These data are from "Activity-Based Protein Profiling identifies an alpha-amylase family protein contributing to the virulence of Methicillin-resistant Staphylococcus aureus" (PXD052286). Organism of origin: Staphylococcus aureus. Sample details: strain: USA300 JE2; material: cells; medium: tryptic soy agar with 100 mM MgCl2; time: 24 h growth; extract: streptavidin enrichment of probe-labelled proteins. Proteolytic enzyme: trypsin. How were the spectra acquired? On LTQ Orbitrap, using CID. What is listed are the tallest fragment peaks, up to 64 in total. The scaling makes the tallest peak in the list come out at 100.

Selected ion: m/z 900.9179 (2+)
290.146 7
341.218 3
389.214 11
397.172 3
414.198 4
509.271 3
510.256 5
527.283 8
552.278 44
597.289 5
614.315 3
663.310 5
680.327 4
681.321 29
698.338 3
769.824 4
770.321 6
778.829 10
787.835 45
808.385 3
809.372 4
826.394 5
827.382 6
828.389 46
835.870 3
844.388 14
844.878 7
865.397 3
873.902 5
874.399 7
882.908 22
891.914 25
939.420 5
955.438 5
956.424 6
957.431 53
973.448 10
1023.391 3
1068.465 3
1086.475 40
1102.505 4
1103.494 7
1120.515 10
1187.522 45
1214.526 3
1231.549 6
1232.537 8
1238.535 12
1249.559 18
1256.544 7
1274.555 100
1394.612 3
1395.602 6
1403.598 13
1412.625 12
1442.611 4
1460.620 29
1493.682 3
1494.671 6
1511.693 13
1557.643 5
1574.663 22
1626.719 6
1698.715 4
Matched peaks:
  290.146 y2+ +DR
  389.214 y3+ +V
  552.278 y4+ +Y
  681.321 y5+ +E
  828.389 y6+ +F
  957.431 y7+ +E
  1086.475 y8+ +E
  1187.522 y9+ +T
  1274.555 y10+ +S
  1403.598 y11+ +E
  1460.620 y12+ +G
  1574.663 y13+ +N
  787.835 y13++
  341.218 b3+ +ILN
  527.283 b5+ +GE
  614.315 b6+ +S
  973.448 b9+ +TEE
  1120.515 b10+ +F
  1249.559 b11+ +E
  1412.625 b12+ +Y
  1511.693 b13+ +V
  1626.719 b14+ +D
  663.310 y5-H2O+
  939.420 y7-H2O+
  1068.465 y8-H2O+
  1256.544 y10-H2O+
  1442.611 y12-H2O+
  1557.643 y13-NH3+
  778.829 y13-H2O++
  835.870 y14-NH3++
  509.271 b5-H2O+
  510.256 b5-NH3+
  597.289 b6-NH3+
  698.338 b7-NH3+
  826.394 b8-H2O+
  827.382 b8-NH3+
  955.438 b9-H2O+
  956.424 b9-NH3+
  1102.505 b10-H2O+
  1103.494 b10-NH3+
  1231.549 b11-H2O+
  1232.537 b11-NH3+
  1394.612 b12-H2O+
  1395.602 b12-NH3+
  1493.682 b13-H2O+
  1494.671 b13-NH3+
  891.914 parent-H2O++
  414.198 LNGE internal
Proposed peptide: ILNGESTEEFEYVDR
Confidence: 99%
Alternatives: n/a
Error: -0.1 ppm
Organism: Staphylococcus aureus
Residues whose order the peaks leave open: none